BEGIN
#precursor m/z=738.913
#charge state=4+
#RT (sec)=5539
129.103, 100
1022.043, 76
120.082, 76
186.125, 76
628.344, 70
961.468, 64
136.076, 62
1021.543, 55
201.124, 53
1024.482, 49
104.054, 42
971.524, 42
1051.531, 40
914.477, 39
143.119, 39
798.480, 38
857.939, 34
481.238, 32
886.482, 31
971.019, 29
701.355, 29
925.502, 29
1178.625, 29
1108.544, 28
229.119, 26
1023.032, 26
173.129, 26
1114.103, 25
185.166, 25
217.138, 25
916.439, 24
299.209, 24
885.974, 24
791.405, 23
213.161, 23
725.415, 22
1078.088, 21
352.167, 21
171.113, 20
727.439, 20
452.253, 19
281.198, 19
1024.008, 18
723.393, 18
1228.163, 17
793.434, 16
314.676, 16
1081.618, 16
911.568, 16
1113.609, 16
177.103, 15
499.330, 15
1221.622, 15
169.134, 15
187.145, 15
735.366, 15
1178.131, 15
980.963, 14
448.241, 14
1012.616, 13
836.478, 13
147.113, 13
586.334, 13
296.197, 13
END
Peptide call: GKISIVEALTLLNNHKLFPETWTAEK
Estimated probability: 99%
Other candidates: n/a
Modified residues: none | Intensity explained: 51% | Protein: NADH dehydrogenase [ubiquinone] 1 alpha subcomplex assembly factor 4 (NDUFAF4, Q9P032) | Position in protein: 112-137 | Measured neutral mass: 2951.623 Da
Fragment ions:
129.103,y1-H2O
1022.043,y17++ iso1
120.082,imm. F
186.125,b2
961.468,y8
1021.543,y17++
971.524,y16++ iso1
914.477,y15++
798.480,b8
857.939,y14++
481.238,y8++
971.019,y16++
1178.625,y20++ iso1
1108.544,y9
1114.103,y19++ iso1
299.209,b3
725.415,b14-NH3++
1078.088,y18++
727.439,b7
281.198,b3-H2O
911.568,b9
1113.609,y19++
499.330,b5
1221.622,y10
735.366,y6
1178.131,y20++
448.241,y4
1012.616,b10
147.113,y1
Probably mixed in: GFFLGC[Carbamidomethyl]GFNSAGMMLGGGC[Carbamidomethyl]GQELAHWIIHGRPEK, charge 5, m/z 739.15; its peaks: b3 352.167, y5 586.334, y6 723.393, y7 836.478

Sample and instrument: The sample was prepared from Homo sapiens. Peptides were produced with trypsin as the protease. Fragmentation | HCD.